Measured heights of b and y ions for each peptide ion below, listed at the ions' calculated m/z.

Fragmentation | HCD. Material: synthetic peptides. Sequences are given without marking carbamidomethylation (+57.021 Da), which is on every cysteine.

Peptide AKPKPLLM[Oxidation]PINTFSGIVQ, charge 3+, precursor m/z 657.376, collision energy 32
147.076=100 y1, 200.139=14 b2, 246.145=57 y2, 297.192=1 b3, 425.287=2 b4,
448.275=2 b8++, 496.802=1 b9++, 503.282=1 y5, 553.344=4 b10++, 610.365=7 b11++,
635.424=1 b6, 650.351=1 y6, 660.889=14 b12++, 734.423=5 b13++, 748.508=3 b7,
777.939=3 b14++, 806.450=20 b15++, 862.992=8 b16++, 895.543=9 b8, 912.526=1 b17++,
1075.578=1 y10, 1105.680=4 b10, 1219.723=2 b11, 1320.771=1 b12, 1467.839=1 b13,
1611.893=2 b15, 1724.977=1 b16

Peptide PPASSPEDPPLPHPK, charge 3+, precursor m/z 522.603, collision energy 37
147.113=7 y1, 195.113=7 b2, 244.166=60 y2, 266.150=13 b3, 344.711=10 y6++,
353.182=12 b4, 381.224=10 y3, 393.237=46 y7++, 440.214=69 b5, 478.277=65 y4,
591.361=12 y5, 666.309=25 b7, 688.414=82 y6, 781.336=100 b8, 785.467=45 y7

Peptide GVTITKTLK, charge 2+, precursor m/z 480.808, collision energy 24
147.113=9 y1, 157.097=21 b2, 258.145=19 b3, 260.197=2 y2, 352.239=3 y6++,
361.245=5 y3, 371.229=3 b4, 402.763=100 y7++, 452.297=6 y8++, 489.340=7 y4,
590.387=37 y5, 600.372=1 b6, 701.419=2 b7, 703.471=24 y6, 804.519=56 y7,
814.503=5 b8

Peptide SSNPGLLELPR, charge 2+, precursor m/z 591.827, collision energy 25
175.071=4 b2, 175.119=1 y1, 272.172=11 y2, 289.114=7 b3, 385.256=9 y3,
386.167=1 b4, 399.248=1 y7++, 443.188=3 b5, 447.774=100 y8++, 504.795=32 y9++,
514.298=18 y4, 548.311=1 y10++, 556.273=6 b6, 627.382=31 y5, 669.357=2 b7,
740.466=9 y6, 797.488=16 y7, 894.541=88 y8, 911.483=2 b9, 1008.584=4 y9

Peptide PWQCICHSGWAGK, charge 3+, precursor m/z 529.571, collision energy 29
147.113=42 y1, 204.134=44 y2, 275.171=22 y3, 284.139=77 b2, 371.685=20 y7++,
412.198=23 b3, 451.701=24 y8++, 461.251=8 y4, 491.705=10 b7++, 508.243=9 y9++,
518.272=29 y5, 535.221=12 b8++, 563.732=6 b9++, 572.229=19 b4, 588.258=41 y10++,
605.304=43 y6, 652.287=78 y11++, 656.771=7 b10++, 685.313=12 b5, 692.290=9 b11++,
720.800=7 b12++, 742.363=31 y7, 745.327=100 y12++, 845.343=6 b6, 902.394=16 y8,
1015.478=9 y9, 1175.508=10 y10

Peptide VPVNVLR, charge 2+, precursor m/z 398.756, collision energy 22
175.119=1 y1, 197.128=8 b2, 288.203=1 y2, 296.197=1 b3, 300.695=1 y5++,
349.221=100 y6++, 387.271=1 y3, 410.240=1 b4, 501.314=12 y4, 509.308=1 b5,
600.383=15 y5, 622.392=1 b6, 697.436=14 y6

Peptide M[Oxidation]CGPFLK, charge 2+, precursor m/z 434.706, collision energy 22
147.113=63 y1, 260.197=23 y2, 308.073=43 b2, 365.095=8 b3, 504.318=39 y4,
561.340=100 y5, 609.216=12 b5, 721.370=39 y6, 722.300=18 b6

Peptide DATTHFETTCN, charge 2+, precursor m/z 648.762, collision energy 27
133.061=80 y1, 187.071=14 b2, 288.119=8 b3, 293.091=100 y2, 394.139=21 y3,
452.196=11 b8++, 495.187=13 y4, 502.720=7 b9++, 526.226=23 b5, 673.294=29 b6,
802.337=82 b7, 903.384=56 b8, 1004.432=37 b9, 1110.452=6 y9, 1164.463=14 b10

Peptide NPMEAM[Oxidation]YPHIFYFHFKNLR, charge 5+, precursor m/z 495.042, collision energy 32
144.605=2 y2++, 175.119=24 y1, 212.103=12 b2, 288.203=14 y2, 321.184=3 y7+++,
339.208=25 y5++, 343.143=14 b3, 375.538=3 y8+++, 402.246=31 y3, 407.738=62 y6++,
424.561=4 y9+++, 462.256=4 y10+++, 472.186=17 b4, 481.272=37 y7++, 507.942=92 y11+++,
530.341=50 y4, 540.293=87 y12+++, 543.223=27 b5, 562.804=54 y8++, 594.647=20 y13+++,
636.338=100 y9++, 643.659=12 y14+++, 667.338=5 y15+++, 677.409=76 y5, 690.259=4 b6,
692.880=57 y10++, 761.409=34 y11++, 809.936=38 y12++, 814.468=29 y6, 891.467=14 y13++,
961.537=16 y7, 1124.600=13 y8, 1271.668=9 y9, 1384.752=5 y10